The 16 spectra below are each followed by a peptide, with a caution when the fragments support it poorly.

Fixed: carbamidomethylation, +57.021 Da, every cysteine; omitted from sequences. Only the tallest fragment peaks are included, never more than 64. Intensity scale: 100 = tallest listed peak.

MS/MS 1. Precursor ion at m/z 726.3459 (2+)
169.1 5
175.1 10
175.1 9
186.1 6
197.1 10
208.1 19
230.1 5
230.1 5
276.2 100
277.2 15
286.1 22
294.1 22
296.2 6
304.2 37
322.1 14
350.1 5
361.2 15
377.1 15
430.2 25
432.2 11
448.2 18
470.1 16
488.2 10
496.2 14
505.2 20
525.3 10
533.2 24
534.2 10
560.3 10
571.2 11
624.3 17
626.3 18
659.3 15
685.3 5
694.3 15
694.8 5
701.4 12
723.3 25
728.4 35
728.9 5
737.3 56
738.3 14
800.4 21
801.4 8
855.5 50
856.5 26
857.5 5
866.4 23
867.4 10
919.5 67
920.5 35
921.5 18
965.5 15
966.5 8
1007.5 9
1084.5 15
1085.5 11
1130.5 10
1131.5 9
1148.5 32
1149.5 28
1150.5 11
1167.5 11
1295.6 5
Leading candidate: none found

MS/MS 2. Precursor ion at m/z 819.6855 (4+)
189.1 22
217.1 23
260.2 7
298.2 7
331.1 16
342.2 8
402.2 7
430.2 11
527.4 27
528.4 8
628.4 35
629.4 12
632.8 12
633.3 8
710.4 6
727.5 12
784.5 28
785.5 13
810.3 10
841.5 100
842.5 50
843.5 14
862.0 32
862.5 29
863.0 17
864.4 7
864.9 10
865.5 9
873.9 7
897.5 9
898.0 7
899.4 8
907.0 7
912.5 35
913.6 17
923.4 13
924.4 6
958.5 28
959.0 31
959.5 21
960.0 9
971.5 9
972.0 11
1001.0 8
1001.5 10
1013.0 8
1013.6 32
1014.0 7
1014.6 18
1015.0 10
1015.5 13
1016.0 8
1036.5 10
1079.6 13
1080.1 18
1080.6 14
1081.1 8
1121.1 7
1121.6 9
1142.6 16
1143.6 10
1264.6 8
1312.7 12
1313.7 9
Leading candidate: no reliable match

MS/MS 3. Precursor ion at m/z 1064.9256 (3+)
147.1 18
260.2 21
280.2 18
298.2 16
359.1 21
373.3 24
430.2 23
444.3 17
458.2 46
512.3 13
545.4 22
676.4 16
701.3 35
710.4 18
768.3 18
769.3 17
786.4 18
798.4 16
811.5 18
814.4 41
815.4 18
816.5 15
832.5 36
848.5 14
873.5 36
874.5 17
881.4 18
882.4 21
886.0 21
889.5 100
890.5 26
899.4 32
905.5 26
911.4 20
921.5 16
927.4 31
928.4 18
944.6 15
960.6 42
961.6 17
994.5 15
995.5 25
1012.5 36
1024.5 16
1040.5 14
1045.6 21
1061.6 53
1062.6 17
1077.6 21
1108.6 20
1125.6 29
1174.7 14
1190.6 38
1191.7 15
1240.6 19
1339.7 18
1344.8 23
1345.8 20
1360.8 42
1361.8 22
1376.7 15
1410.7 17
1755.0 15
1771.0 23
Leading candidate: no peptide assigned

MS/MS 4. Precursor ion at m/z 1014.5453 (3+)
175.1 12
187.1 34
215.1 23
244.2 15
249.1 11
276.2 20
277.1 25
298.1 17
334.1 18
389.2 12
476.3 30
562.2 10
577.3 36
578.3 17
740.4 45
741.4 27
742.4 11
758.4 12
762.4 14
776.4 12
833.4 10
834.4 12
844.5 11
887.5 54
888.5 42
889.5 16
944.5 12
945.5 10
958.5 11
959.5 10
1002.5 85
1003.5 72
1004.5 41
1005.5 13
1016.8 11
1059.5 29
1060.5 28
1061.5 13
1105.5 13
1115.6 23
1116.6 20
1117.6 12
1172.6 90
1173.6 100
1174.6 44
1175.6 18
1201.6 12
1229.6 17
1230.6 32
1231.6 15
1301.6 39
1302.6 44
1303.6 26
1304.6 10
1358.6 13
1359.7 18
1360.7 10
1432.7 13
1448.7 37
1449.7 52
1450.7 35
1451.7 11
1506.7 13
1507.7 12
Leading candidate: not identified

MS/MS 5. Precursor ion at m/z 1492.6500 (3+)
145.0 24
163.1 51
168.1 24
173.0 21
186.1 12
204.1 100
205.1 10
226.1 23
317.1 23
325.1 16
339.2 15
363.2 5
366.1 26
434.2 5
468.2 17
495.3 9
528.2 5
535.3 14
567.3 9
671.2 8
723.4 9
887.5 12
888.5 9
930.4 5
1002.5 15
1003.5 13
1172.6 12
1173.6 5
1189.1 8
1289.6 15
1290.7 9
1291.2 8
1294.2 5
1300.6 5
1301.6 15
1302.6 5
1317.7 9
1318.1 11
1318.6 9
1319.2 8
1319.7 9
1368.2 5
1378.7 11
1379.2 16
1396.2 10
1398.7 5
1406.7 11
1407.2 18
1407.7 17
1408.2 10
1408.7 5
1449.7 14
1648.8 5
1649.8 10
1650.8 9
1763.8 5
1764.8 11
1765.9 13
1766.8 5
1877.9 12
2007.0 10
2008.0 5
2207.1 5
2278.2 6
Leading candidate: none found

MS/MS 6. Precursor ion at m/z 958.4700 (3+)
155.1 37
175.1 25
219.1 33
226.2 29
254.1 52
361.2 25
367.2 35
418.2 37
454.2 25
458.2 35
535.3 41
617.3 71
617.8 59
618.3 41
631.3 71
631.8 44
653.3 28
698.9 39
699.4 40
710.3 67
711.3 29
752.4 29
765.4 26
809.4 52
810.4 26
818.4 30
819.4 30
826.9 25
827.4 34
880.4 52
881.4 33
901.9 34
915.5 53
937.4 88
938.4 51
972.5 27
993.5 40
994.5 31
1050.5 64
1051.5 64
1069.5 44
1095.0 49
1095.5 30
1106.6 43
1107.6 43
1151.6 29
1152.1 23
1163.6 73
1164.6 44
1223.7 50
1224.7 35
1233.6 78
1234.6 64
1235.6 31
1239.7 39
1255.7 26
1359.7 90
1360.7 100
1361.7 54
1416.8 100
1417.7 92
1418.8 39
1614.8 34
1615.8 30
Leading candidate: no reliable match

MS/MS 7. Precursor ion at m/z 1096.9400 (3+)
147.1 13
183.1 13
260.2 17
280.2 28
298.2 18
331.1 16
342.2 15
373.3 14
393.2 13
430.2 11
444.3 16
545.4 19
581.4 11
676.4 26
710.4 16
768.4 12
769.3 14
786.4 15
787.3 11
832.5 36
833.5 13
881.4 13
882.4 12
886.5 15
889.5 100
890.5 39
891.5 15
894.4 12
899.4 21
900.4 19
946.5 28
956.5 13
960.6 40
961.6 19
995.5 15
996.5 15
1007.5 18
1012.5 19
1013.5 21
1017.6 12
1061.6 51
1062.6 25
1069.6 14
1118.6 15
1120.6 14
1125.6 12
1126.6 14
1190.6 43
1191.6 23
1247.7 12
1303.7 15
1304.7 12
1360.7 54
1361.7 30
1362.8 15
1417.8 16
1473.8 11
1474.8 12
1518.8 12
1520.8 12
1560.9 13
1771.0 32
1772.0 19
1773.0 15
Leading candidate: none found

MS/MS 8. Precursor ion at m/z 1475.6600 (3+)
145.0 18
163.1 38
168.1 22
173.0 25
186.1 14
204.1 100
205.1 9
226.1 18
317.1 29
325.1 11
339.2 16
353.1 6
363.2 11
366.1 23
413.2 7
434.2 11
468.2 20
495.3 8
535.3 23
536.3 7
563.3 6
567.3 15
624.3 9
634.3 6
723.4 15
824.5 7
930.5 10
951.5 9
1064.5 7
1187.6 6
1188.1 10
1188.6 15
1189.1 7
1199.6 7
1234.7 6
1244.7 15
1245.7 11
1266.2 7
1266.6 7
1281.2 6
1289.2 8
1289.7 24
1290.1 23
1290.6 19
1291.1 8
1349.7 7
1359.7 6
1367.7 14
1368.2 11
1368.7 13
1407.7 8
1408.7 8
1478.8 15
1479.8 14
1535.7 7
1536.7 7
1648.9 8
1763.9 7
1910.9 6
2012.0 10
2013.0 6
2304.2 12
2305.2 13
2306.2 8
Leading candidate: unknown

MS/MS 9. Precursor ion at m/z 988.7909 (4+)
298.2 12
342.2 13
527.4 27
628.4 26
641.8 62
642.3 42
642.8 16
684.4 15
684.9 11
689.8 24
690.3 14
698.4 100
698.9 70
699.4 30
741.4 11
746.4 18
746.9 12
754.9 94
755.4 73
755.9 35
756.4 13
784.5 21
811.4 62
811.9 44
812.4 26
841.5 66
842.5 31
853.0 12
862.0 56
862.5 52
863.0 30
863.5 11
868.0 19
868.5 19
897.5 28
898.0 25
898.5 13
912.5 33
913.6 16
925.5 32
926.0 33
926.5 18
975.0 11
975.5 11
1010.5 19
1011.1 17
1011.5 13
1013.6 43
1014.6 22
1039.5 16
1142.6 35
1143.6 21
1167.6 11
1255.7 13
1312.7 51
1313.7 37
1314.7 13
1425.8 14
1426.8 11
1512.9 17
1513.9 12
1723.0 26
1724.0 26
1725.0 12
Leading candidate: no confident match

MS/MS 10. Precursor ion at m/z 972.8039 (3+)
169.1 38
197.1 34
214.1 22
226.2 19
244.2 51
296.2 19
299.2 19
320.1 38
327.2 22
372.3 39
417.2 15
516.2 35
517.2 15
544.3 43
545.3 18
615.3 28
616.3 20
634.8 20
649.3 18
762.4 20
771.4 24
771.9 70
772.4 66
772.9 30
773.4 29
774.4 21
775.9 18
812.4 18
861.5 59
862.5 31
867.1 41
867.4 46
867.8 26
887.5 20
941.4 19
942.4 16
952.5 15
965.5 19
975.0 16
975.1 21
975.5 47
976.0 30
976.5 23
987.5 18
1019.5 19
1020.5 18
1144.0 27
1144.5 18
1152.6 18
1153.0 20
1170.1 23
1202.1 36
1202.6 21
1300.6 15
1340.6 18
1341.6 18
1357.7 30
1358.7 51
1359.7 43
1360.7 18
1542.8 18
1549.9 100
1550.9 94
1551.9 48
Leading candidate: unidentified

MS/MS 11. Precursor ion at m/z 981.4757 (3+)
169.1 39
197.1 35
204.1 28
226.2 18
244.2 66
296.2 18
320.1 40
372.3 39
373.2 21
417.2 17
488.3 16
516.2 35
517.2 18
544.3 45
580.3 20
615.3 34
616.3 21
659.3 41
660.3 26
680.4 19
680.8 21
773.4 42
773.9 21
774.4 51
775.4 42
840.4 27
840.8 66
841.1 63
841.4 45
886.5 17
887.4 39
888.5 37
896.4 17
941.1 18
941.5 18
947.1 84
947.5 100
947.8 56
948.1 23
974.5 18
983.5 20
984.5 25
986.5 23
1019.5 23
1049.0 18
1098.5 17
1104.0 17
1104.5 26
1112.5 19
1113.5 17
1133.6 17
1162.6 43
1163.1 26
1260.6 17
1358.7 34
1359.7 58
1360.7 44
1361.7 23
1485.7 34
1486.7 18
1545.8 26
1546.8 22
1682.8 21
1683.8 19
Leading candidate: no peptide assigned

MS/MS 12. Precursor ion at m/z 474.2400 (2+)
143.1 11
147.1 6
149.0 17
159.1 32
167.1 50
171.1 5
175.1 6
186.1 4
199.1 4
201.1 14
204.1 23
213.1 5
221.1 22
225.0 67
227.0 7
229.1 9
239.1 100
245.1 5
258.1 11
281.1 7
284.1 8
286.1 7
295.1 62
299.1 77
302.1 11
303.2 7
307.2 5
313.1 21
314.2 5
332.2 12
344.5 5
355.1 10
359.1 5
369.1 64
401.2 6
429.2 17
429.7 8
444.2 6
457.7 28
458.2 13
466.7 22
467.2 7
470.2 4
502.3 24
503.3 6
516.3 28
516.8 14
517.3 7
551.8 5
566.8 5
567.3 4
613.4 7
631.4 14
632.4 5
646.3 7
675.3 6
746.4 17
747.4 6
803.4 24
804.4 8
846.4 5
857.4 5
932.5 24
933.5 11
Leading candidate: CRN(+0.98)SKPGK (confidence 0.98)
Modified residues: deamidation on N3
Bonds covered: 5 of 7
Annotated peaks: {"y1": 147.1, "y2": 204.1, "y4": 429.2, "y5": 516.3, "y6": 631.4, "y2-18": 186.1, "y3-17": 284.1, "y6-18": 613.4, "b2-18": 299.1, "y6 M+1": 632.4}

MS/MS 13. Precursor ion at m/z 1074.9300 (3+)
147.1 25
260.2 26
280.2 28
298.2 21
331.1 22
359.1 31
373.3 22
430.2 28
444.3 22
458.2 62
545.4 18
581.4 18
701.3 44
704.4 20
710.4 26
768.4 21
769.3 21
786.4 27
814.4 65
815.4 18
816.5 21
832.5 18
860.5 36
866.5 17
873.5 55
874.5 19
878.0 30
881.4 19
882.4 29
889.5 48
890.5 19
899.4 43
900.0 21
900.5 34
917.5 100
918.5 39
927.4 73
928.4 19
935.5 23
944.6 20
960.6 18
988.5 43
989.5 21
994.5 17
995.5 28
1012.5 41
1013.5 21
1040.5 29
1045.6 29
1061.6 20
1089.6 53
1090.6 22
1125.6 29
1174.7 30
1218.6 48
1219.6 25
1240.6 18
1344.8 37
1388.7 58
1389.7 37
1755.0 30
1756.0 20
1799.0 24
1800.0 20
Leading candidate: unidentified

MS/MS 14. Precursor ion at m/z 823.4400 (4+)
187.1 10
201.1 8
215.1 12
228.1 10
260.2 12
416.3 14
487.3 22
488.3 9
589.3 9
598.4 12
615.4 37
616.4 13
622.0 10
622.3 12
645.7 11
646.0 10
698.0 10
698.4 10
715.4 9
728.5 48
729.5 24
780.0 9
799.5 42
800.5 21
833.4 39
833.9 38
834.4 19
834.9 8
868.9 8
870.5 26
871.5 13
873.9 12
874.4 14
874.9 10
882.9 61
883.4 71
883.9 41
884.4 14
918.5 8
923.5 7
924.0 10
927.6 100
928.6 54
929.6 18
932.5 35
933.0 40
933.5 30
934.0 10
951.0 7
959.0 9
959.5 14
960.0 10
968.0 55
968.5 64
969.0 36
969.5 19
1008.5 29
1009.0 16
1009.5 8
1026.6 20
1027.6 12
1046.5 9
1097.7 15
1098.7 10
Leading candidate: no reliable match

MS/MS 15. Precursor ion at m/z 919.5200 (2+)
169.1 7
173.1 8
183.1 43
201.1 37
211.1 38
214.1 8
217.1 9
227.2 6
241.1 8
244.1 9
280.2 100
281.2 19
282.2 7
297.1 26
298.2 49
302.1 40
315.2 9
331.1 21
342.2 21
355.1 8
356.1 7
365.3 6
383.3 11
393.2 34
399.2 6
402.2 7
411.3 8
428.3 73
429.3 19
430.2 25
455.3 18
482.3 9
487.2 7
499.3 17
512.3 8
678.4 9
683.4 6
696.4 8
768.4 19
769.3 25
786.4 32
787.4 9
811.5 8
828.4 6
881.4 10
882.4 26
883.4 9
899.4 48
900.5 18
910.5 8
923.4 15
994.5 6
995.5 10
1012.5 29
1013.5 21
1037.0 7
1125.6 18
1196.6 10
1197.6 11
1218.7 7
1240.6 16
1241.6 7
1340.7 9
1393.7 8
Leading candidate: unidentified

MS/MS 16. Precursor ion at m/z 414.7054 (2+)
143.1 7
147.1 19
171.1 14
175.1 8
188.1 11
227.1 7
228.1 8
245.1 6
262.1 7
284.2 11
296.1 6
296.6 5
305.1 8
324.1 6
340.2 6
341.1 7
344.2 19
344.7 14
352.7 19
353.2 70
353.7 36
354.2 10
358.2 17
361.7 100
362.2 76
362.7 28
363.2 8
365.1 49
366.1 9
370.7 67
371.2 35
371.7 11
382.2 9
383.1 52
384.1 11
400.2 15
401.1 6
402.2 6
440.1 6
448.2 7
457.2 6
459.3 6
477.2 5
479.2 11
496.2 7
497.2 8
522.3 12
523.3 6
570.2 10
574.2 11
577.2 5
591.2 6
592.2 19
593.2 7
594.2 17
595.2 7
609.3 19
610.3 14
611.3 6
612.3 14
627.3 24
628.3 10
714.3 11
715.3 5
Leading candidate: unknown

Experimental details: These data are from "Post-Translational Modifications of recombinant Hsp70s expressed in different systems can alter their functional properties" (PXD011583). Measurements were performed with Q Exactive as the instrument. Fragments were measured at unit resolution, so match them within 0.5 m/z.